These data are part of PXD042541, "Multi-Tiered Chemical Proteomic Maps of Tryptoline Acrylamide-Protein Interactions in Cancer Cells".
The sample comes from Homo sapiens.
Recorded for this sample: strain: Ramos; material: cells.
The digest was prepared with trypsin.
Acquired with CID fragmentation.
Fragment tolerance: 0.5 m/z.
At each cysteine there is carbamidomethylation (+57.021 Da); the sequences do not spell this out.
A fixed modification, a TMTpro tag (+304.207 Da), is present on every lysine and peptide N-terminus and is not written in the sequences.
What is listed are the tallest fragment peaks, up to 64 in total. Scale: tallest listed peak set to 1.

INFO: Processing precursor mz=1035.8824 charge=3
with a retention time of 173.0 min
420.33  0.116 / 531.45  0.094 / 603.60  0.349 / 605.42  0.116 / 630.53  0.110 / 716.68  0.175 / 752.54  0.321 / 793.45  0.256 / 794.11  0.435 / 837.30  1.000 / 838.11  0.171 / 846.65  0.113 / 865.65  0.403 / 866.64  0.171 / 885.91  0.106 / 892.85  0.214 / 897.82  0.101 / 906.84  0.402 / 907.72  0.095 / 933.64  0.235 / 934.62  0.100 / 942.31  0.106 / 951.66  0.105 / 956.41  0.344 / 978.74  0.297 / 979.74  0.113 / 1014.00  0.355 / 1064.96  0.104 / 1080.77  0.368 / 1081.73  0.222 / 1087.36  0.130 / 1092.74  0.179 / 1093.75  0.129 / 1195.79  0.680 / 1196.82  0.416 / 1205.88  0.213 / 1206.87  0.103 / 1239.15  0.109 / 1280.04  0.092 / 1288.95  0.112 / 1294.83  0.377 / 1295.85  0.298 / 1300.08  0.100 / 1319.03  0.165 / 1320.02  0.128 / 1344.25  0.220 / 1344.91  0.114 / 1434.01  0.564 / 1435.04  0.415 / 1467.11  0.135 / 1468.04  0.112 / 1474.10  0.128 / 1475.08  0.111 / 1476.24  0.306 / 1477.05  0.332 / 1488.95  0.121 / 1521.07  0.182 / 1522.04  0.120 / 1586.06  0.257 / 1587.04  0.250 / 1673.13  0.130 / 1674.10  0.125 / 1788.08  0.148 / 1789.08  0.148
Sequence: DGAGFLINLIDSPGHVDFSSEVTAALR
Est. probability: 0.99
Other candidates: none in contention
Mods: only the fixed ones; Formula: C132[13C]7H218N34[15N]2O44; Calculated mass: 3104.6103 Da; Error: +4.8 ppm; Intensity explained: 80%; Source protein: Elongation factor 2 (EEF2, P13639); Protein positions: 94-120; Order not shown by the fragments: G2-A3, S20-E21, T23-R27
Explained peaks:
420.33  0.116 b(1) / 531.45  0.094 y(5) / 603.60  0.349 b(9)^2 / 605.42  0.116 b(4) / 630.53  0.110 y(6) / 716.68  0.175 y(13)^2 / 752.54  0.321 b(5) / 793.45  0.256 y(15)^2 / 794.11  0.435 none / 837.30  1.000 y(16)^2 / 838.11  0.171 none / 846.65  0.113 y(8) / 865.65  0.403 b(6) / 866.64  0.171 b(6) 13C / 885.91  0.106 none / 892.85  0.214 none / 897.82  0.101 b(15)-H2O^2 / 906.84  0.402 b(15)^2 / 907.72  0.095 none / 933.64  0.235 y(9) / 934.62  0.100 y(9) 13C / 942.31  0.106 y(18)-H2O^2 / 951.66  0.105 none / 956.41  0.344 b(16)^2 / 978.74  0.297 b(7) / 979.74  0.113 b(7) 13C / 1014.00  0.355 b(17)^2 / 1064.96  0.104 y(20)^2 / 1080.77  0.368 y(10) / 1081.73  0.222 y(10) 13C / 1087.36  0.130 b(18)^2 / 1092.74  0.179 b(8) / 1093.75  0.129 b(8) 13C / 1195.79  0.680 y(11) / 1196.82  0.416 y(11) 13C / 1205.88  0.213 b(9) / 1206.87  0.103 b(9) 13C / 1239.15  0.109 none / 1280.04  0.092 y(24)^2 / 1288.95  0.112 none / 1294.83  0.377 y(12) / 1295.85  0.298 y(12) 13C / 1300.08  0.100 none / 1319.03  0.165 b(10) / 1320.02  0.128 b(10) 13C / 1344.25  0.220 none / 1344.91  0.114 none / 1434.01  0.564 b(11) / 1435.04  0.415 b(11) 13C / 1467.11  0.135 none / 1468.04  0.112 none / 1474.10  0.128 none / 1475.08  0.111 none / 1476.24  0.306 none / 1477.05  0.332 none / 1488.95  0.121 y(14) / 1521.07  0.182 b(12) / 1522.04  0.120 b(12) 13C / 1586.06  0.257 y(15) / 1587.04  0.250 y(15) 13C / 1673.13  0.130 y(16) / 1674.10  0.125 y(16) 13C / 1788.08  0.148 y(17) / 1789.08  0.148 y(17) 13C